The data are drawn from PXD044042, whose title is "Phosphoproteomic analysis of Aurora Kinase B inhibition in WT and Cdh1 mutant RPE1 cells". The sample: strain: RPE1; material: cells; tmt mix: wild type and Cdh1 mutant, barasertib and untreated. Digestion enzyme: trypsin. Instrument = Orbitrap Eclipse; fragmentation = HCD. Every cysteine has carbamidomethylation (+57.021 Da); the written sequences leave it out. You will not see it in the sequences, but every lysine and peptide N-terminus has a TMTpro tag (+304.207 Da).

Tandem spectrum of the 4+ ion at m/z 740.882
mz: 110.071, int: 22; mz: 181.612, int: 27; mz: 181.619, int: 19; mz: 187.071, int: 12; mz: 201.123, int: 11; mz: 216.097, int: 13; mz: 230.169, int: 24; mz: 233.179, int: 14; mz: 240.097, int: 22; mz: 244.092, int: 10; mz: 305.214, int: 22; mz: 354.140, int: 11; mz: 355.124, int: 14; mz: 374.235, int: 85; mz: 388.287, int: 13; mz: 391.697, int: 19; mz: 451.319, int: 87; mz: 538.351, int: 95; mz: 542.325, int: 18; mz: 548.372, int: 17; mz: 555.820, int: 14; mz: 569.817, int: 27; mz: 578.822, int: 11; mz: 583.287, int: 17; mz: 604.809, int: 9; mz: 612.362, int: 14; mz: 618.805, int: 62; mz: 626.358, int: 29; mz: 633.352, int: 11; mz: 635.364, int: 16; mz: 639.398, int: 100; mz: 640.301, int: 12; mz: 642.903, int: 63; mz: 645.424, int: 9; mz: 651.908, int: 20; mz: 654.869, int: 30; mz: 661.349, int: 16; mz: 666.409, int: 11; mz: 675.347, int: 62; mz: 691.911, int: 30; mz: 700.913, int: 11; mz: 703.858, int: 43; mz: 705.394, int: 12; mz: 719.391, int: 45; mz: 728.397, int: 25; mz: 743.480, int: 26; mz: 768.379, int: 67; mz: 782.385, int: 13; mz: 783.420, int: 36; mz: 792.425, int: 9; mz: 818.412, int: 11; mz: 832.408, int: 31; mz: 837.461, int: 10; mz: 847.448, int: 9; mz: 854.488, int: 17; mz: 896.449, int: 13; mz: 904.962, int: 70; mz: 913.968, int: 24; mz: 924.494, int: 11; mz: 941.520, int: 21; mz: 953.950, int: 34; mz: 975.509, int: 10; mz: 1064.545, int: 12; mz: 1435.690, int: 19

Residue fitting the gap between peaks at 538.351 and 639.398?
The residue matching the gap of 101.047 is threonine (T), residue mass 101.048.

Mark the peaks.
639.398 is y3+, 538.351 is y2+, 451.319 is y1+, 904.962 is b15-H3PO4++, 768.379 is b12++, 618.805 is b9++, 675.347 is b10++, 719.391 is b12-H3PO4++, 703.858 is b11++, 783.420 is b13-H3PO4++, 953.950 is b15++, 832.408 is b13++, 654.869 is b11-H3PO4++, 626.358 is b10-H3PO4++, 569.817 is b9-H3PO4++, 305.214 is whole tag, 941.520 is y6+, 391.697 is b4++, 854.488 is y5+, 583.287 is b8++, 216.097 is int(NT), 782.385 is b4+, 187.071 is int(GE), 201.123 is int(LS), 924.494 is y6-NH3+, 837.461 is y5-NH3+, 244.092 is int(QD), 847.448 is b14-H3PO4++

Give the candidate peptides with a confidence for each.
* S[Phospho]PGRPTQGALGEQQDLSNTTSK | 0.99

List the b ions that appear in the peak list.
b4, b8, b9, b10, b11, b12, b13 and b15.

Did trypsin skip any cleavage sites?
None were missed.

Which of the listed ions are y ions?
y1, y2, y3, y5 and y6.